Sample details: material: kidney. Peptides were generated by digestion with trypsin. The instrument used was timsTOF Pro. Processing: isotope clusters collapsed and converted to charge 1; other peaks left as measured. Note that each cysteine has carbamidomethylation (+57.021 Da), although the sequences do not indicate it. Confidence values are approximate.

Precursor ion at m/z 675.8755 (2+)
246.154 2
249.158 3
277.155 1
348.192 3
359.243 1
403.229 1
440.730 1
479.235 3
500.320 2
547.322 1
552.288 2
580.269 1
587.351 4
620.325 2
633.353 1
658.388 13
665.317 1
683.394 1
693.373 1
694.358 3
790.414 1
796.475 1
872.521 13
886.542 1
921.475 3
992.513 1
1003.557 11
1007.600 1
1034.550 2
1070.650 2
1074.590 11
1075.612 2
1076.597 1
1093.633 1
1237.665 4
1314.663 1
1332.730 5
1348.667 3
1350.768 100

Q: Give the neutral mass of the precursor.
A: 1349.736 Da, from (m/z − 1.00728) × 2.

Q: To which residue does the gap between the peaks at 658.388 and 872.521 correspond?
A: The spacing comes out at 214.133. That corresponds to lysine (K) with hydroxyisobutyrylation, residue mass 214.132.

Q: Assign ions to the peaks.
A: 246.154: y2 +AR | 359.243: y3 +L | 587.351: y5 +EV | 658.388: y6 +A | 872.521: y7 +K(+86.04) | 1003.557: y8 +M | 1074.590: y9 +A | 1237.665: y10 +Y | 277.155: b2 +LY | 348.192: b3 +A | 479.235: b4 +M | 693.373: b5 +K(+86.04) | 992.513: b8 +AEV | 249.158: a2

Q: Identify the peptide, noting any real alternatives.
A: LYAMK(+86.04)AEVLAR (prob. 0.90)

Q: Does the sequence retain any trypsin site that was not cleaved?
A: No missed cleavages.

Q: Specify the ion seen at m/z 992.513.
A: The peak at m/z 992.513 comes from b8, that is, the first 8 residues (LYAMKAEV), charge 1+.